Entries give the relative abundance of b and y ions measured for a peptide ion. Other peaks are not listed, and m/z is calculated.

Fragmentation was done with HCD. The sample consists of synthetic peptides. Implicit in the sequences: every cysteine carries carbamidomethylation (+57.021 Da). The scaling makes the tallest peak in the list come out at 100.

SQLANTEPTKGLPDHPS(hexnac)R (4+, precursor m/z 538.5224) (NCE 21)
216.098; 30% [b2]
329.182; 7% [b3]
400.219; 2% [b4]
469.912; 2% [y11³⁺]
512.757; 1% [y7²⁺]
546.609; 2% [y13³⁺]
562.283; 1% [y3]
584.623; 12% [y14³⁺]
608.302; 44% [y15³⁺]
645.997; 100% [y16³⁺]
704.365; 4% [y11²⁺]

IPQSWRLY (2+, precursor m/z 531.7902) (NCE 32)
182.081; 3% [y1]
211.144; 6% [b2]
384.711; 5% [b6²⁺]
451.266; 3% [y3]
475.248; 100% [y7²⁺]
637.346; 9% [y4]
724.378; 82% [y5]
852.436; 66% [y6]
949.489; 36% [y7]

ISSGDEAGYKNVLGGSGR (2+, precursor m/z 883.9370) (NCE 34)
175.119; 8% [y1]
201.123; 11% [b2]
232.140; 6% [y2]
319.172; 5% [y3]
345.177; 1% [b4]
376.194; 11% [y4]
433.215; 57% [y5]
444.257; 4% [y9²⁺]
460.204; 4% [b5]
525.788; 2% [y10²⁺]
546.299; 48% [y6]
554.299; 9% [y11²⁺]
589.246; 3% [b6]
589.817; 19% [y12²⁺]
645.368; 34% [y7]
654.339; 22% [y13²⁺]
660.284; 3% [b7]
711.852; 8% [y14²⁺]
717.305; 2% [b8]
740.363; 19% [y15²⁺]
759.411; 76% [y8]
783.879; 46% [y16²⁺]
827.395; 70% [y17²⁺]
880.368; 2% [b9]
887.506; 62% [y9]
1008.463; 2% [b10]
1050.569; 28% [y10]
1107.591; 100% [y11]
1122.506; 6% [b11]
1178.628; 60% [y12]
1221.575; 6% [b12]
1307.670; 22% [y13]
1334.659; 3% [b13]
1422.697; 9% [y14]
1479.719; 11% [y15]
1566.751; 15% [y16]
1653.783; 7% [y17]

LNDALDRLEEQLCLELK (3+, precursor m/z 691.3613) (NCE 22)
147.113; 6% [y1]
228.134; 34% [b2]
260.197; 9% [y2]
343.161; 14% [b3]
388.223; 3% [y6²⁺]
389.239; 3% [y3]
399.709; 3% [b7²⁺]
414.198; 12% [b4]
452.252; 3% [y7²⁺]
502.324; 4% [y4]
516.773; 4% [y8²⁺]
520.772; 10% [b9²⁺]
527.282; 4% [b5]
585.293; 11% [b10²⁺]
649.323; 21% [b11²⁺]
662.354; 22% [y5]
705.865; 14% [b12²⁺]
715.887; 4% [y11²⁺]
773.401; 28% [y12²⁺]
775.438; 16% [y6]
829.943; 41% [y13²⁺]
865.461; 32% [y14²⁺]
903.497; 5% [y7]
922.975; 100% [y15²⁺]
963.485; 5% [b16²⁺]
979.996; 36% [y16²⁺]
1032.539; 10% [y8]
1040.537; 3% [b9]
1297.638; 3% [b11]

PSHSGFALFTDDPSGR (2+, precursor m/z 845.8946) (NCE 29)
175.119; 3% [y1]
322.151; 7% [b3]
399.201; 3% [b8²⁺]
409.183; 9% [b4]
416.225; 100% [y4]
466.204; 5% [b5]
531.252; 16% [y5]
613.273; 11% [b6]
646.279; 4% [y6]
684.310; 11% [b7]
747.327; 11% [y7]
753.852; 27% [y14²⁺]
797.394; 19% [b8]
894.395; 22% [y8]
944.462; 5% [b9]
1007.479; 17% [y9]
1078.516; 18% [y10]
1160.537; 6% [b11]
1225.585; 9% [y11]
1275.564; 17% [b12]
1282.606; 19% [y12]
1369.638; 25% [y13]